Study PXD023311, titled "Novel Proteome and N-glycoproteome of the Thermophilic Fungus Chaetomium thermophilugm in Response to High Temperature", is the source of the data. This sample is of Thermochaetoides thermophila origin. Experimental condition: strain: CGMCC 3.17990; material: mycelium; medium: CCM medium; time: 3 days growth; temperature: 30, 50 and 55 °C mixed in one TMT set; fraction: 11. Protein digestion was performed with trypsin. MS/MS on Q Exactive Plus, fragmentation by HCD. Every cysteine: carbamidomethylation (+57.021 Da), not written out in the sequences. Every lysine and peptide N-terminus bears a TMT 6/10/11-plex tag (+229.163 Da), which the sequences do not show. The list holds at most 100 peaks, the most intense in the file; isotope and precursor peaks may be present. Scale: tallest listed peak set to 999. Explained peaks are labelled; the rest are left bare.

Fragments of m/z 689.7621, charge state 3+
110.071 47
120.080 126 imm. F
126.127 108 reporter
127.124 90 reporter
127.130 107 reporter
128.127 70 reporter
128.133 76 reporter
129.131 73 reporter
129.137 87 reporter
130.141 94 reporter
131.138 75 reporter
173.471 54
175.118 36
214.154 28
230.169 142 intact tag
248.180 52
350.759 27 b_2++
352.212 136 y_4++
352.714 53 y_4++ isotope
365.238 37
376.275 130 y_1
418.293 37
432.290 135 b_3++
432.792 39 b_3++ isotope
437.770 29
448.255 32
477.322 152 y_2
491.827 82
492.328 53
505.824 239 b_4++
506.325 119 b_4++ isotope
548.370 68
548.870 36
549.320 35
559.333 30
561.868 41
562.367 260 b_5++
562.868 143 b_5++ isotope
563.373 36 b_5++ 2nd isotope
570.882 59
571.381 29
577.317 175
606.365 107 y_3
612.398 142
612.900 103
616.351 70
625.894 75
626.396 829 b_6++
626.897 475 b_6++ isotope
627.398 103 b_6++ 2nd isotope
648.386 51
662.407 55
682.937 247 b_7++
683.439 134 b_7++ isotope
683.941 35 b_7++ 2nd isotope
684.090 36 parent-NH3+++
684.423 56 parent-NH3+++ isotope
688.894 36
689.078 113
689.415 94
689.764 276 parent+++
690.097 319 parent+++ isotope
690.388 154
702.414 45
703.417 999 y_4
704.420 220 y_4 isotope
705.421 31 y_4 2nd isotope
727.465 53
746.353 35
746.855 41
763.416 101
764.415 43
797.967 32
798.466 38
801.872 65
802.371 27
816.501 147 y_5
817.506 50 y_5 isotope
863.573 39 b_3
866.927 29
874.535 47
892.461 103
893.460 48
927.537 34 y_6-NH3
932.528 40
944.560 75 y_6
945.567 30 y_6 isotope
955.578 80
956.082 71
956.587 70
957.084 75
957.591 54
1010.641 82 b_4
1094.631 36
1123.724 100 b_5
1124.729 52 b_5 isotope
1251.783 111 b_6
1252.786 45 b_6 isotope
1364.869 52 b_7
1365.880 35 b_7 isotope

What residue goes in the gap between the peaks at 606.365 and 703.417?
Here the gap is 97.052, a match for proline (P) with its residue mass of 97.053.

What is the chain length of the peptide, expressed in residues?
It has 11 residues.

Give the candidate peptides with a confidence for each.
KLYFIQLPETK
Confidence in the match: near certain
Lower-ranked matches: none found

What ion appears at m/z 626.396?
The identity of the m/z 626.396 peak is b_6++: the first 6 residues (KLYFIQ), charge 2+.